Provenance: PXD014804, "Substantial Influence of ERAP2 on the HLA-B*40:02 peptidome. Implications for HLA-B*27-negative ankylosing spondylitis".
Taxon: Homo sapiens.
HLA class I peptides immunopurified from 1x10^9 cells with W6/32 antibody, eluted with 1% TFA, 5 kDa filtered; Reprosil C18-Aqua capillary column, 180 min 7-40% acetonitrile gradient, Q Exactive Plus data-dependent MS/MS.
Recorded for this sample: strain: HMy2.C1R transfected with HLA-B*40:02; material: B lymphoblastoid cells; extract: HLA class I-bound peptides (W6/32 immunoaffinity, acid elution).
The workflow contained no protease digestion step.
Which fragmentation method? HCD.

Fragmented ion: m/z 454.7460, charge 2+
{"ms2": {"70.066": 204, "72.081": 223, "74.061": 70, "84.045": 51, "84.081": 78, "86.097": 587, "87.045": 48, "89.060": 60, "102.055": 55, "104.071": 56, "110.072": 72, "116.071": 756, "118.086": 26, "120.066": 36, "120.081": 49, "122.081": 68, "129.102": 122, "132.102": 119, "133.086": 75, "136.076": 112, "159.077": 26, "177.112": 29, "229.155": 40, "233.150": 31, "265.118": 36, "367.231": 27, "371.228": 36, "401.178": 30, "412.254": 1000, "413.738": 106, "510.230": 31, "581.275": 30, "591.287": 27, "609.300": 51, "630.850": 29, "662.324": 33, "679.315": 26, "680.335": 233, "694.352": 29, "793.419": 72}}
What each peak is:
  116.071 y1+ +P
  229.155 y2+ +L
  510.230 b5+
  609.300 b6+ +V
  680.335 b7+ +A
  793.419 b8+ +L
  591.287 b6-H2O+
  662.324 b7-H2O+
  371.228 internal SVAL
  70.066 imm(P)
  72.081 imm(V)
  84.045 imm(E-H2O)
  86.097 imm(L/I)
  102.055 imm(E)
  110.072 imm(H)
Possible sequences:
1. VEHGSVALP 99%
Mods: none; Chemical formula: C40H65N11O13; Bond coverage: 4 of 8; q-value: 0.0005; Source protein: Talin-1 (TLN1, Q9Y490); Measured neutral mass: 907.477 Da